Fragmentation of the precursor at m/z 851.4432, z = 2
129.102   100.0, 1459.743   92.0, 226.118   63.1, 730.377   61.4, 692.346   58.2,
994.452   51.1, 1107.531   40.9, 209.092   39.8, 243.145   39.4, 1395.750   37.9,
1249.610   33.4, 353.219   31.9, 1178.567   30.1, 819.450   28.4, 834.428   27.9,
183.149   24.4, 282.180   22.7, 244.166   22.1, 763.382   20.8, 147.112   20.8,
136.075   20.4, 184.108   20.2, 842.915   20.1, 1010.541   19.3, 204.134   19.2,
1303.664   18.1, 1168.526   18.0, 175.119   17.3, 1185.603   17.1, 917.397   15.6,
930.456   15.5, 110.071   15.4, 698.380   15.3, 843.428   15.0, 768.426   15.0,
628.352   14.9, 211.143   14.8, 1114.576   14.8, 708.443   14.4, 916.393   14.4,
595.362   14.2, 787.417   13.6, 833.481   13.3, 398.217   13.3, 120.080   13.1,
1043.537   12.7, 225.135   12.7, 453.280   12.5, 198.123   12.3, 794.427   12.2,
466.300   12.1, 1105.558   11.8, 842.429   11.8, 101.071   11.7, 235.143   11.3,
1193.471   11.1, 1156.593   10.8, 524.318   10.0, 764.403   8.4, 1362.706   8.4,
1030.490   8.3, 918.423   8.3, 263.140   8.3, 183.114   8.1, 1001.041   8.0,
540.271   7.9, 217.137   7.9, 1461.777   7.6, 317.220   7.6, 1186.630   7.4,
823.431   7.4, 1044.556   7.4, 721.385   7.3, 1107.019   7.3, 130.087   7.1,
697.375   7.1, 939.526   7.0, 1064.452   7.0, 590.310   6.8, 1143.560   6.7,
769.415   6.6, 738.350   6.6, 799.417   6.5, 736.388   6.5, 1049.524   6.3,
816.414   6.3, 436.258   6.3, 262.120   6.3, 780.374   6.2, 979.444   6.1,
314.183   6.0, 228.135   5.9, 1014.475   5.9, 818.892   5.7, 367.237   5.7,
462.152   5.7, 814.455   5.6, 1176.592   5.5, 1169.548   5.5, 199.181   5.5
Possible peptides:
* NKPIAAIC[+57.0215]AAPMM[+15.9949]LGK (prob. 0.65)
* NKPIAAIC[+57.0215]AAPM[+15.9949]MLGK (prob. 0.35)
From protein: DJ-1 family protein (DWX27_21460, A0A3E4KY99) | Protein positions: 96-111 | Protein's organism: Bacteroides intestinalis
Assignments, taking the likeliest candidate:
* 147.112 = y1
* 204.134 = y2
* 317.220 = y3
* 692.346 = y6
* 763.382 = y7
* 834.428 = y8
* 994.452 = y9
* 1107.531 = y10
* 1178.567 = y11
* 1249.610 = y12
* 1362.706 = y13
* 1459.743 = y14
* 730.377 = y14 2+
* 794.427 = y15 2+
* 243.145 = b2
* 453.280 = b4
* 524.318 = b5
* 595.362 = b6
* 708.443 = b7
* 1010.541 = b10
* 129.102 = y1-H2O
* 130.087 = y1-NH3
* 628.352 = y6-CH4SO
* 930.456 = y9-CH4SO
* 1043.537 = y10-CH4SO
* 1114.576 = y11-CH4SO
* 1185.603 = y12-CH4SO
* 1395.750 = y14-CH4SO
* 698.380 = y14-CH4SO 2+
* 225.135 = b2-H2O
* 226.118 = b2-NH3
* 436.258 = b4-NH3
* 819.450 = precursor-CH4SO 2+
* 842.429 = precursor-H2O 2+
* 183.149 = PI-CO internal
* 211.143 = PI internal
* 282.180 = PIA internal
* 353.219 = PIAA internal
* 466.300 = PIAAI internal

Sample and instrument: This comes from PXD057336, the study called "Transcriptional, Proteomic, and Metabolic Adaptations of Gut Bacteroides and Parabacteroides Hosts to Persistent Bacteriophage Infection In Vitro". Proteolysis was carried out with trypsin. Instrument and fragmentation method: Orbitrap Exploris 480, HCD.